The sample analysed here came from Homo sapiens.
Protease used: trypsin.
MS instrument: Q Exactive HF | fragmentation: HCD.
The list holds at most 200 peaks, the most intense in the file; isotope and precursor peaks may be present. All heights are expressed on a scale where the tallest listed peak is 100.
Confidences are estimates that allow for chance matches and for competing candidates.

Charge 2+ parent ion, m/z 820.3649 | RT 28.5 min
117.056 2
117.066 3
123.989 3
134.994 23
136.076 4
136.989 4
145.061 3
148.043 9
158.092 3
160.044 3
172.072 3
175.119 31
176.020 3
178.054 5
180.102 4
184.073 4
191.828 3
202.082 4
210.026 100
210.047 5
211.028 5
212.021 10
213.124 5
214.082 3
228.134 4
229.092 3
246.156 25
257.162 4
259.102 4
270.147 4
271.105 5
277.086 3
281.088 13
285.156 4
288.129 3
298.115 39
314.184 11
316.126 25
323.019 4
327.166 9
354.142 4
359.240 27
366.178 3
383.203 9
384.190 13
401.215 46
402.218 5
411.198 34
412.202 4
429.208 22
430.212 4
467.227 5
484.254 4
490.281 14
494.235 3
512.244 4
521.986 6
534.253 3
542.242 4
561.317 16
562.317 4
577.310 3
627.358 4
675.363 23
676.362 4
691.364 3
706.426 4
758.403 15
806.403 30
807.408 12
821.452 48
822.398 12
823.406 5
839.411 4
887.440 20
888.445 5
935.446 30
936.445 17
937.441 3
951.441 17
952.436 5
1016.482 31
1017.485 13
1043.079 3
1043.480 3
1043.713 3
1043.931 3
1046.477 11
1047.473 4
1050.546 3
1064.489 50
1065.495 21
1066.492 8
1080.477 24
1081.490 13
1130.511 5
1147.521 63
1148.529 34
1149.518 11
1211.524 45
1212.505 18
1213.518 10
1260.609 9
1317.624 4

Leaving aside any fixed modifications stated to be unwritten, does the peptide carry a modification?
Yes (oxidation on M7).

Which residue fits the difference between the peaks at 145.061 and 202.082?
Observed 57.021, residue mass 57.021, matched to glycine (G).

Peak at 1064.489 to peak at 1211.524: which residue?
The step is 147.035; methionine (M) with oxidation has residue mass 147.035 and matches it.

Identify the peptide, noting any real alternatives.
SGGGGLM(+15.99)EEMNAMLAR (probable, 95%)

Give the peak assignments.
175.119 = y(1); 246.156 = y(2); 359.240 = y(3); 490.281 = y(4); 561.317 = y(5); 675.363 = y(6); 806.403 = y(7); 935.446 = y(8); 1064.489 = y(9); 1211.524 = y(10); 145.061 = b(2); 202.082 = b(3); 259.102 = b(4); 316.126 = b(5); 429.208 = b(6); 158.092 = y(1)-NH3; 1046.477 = y(9)-H2O; 1147.521 = y(10)-CH4SO; 1260.609 = y(11)-CH4SO; 1317.624 = y(12)-CH4SO; 184.073 = b(3)-H2O; 298.115 = b(5)-H2O; 411.198 = b(6)-H2O; 512.244 = b(7)-CH4SO; 117.066 = a(2); 288.129 = a(5); 401.215 = a(6); 172.072 = int(GGG); 228.134 = int(GGL); 229.092 = int(GGGG); 277.086 = int(M(+15.99)E); 285.156 = int(GGGL); 430.212 = int(NAML); 402.218 = a(6) 13C; 412.202 = b(6)-H2O 13C; 562.317 = y(5) 13C; 676.362 = y(6) 13C; 807.408 = y(7) 13C; 936.445 = y(8) 13C; 937.441 = y(8) 13C2; 1047.473 = y(9)-H2O 13C; 1065.495 = y(9) 13C; 1066.492 = y(9) 13C2; 1148.529 = y(10)-CH4SO 13C

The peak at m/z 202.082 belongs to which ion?
At m/z 202.082: b(3), corresponding to the first 3 residues (SGG), charge 1+.

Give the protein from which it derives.
Vasodilator-stimulated phosphoprotein (VASP, P50552), residues 258 to 273.

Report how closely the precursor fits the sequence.
Since the calculated m/z is 820.3655, the error works out to -0.7 ppm.